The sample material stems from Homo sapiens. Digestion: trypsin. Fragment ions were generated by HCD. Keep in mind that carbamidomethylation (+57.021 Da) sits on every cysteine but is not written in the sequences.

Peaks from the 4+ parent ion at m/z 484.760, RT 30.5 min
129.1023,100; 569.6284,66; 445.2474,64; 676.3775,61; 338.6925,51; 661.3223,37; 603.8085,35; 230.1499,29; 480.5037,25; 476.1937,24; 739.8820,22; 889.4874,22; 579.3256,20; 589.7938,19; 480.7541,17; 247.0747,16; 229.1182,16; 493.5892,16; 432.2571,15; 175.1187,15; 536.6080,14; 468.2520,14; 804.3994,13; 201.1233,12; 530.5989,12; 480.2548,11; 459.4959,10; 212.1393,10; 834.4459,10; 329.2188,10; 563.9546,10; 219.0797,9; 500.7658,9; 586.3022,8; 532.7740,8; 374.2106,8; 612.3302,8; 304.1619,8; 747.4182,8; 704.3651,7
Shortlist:
* TKVEATKNETSAPFKER - confident
Calculated mass: 1935.0062 Da
Cleavages seen: 15 of 16
Taxon: Homo sapiens
Precursor neutral mass: 1935.011 Da
Ion assignments: 175.1187 y1 | 201.1233 internal VE-CO | 212.1393 b2-H2O | 229.1182 internal VE | 230.1499 b2 | 304.1619 y2 | 329.2188 b3 | 338.6925 y5++ | 374.2106 y6++ | 432.2571 y3 | 459.4959 y16++++ | 468.2520 y8++ | 480.2548 parent-H2O++++ | 480.5037 parent-NH3++++ | 480.7541 parent-NH3++++ iso1 | 493.5892 y13+++ | 532.7740 y9++ | 536.6080 y14+++ | 569.6284 y15+++ | 579.3256 y4 | 586.3022 b11-H2O++ | 589.7938 y10++ | 612.3302 y16+++ | 676.3775 y5 | 704.3651 y12++ | 739.8820 y13++ | 747.4182 y6 | 804.3994 y14++ | 834.4459 y7